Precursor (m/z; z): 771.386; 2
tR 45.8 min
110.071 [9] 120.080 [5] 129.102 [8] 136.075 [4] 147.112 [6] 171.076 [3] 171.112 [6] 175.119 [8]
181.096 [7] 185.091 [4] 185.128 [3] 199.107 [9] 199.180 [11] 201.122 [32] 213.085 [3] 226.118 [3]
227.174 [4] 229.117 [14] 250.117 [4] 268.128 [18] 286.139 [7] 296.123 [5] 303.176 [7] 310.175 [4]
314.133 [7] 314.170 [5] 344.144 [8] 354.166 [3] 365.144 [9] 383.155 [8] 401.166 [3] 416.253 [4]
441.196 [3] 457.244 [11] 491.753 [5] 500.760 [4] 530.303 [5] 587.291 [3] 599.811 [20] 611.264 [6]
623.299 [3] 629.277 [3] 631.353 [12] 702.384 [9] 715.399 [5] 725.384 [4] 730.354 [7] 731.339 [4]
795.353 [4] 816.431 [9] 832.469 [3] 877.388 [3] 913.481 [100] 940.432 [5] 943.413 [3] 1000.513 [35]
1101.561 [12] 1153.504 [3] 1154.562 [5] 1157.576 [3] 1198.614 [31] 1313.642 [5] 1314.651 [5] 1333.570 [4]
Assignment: DIDPTSPNATNLGAR
Posterior probability: 0.99
Competing matches: none
Mods: none
Formula: C63H104N20O25
Cleavages seen: 11 of 14
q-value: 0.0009
Protein's organism: Vibrio cholerae
Precursor neutral mass: 1540.757 Da
Termini: one end was not made by the enzyme
Order not fixed by the main ion series: D1-I2, N11-L12, G13-A14
Peaks accounted for:
ion	m/z
internal LG	171.112
y1	175.119
internal PT-H2O	181.096
internal SP	185.091
internal PT	199.107
a2	201.122
internal DP	213.085
b2	229.117
internal PTS-H2O	268.128
internal PTS	286.139
internal DPT-H2O	296.123
y3	303.176
internal DPT	314.133
b3	344.144
internal DPTS	401.166
b4	441.196
y9^2	457.244
y10-H2O^2	491.753
y10^2	500.760
y5	530.303
y12^2	599.811
b6-H2O	611.264
b6	629.277
y6	631.353
y7	702.384
y8	816.431
y9	913.481
y10	1000.513
y11	1101.561
y12	1198.614
y13	1313.642
y13 iso1	1314.651

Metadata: The biological source of the sample is Vibrio cholerae O1 biovar El Tor str. N16961. Experimental condition: material: cell lysate immunoprecipitate; genotype: wild type with SPA-tagged vcdP over-expression plasmid; treatment: anti-FLAG pull-down; medium: LB; time: mid-log phase. Proteins were cut into peptides with trypsin. Measured on Q Exactive Plus (HCD).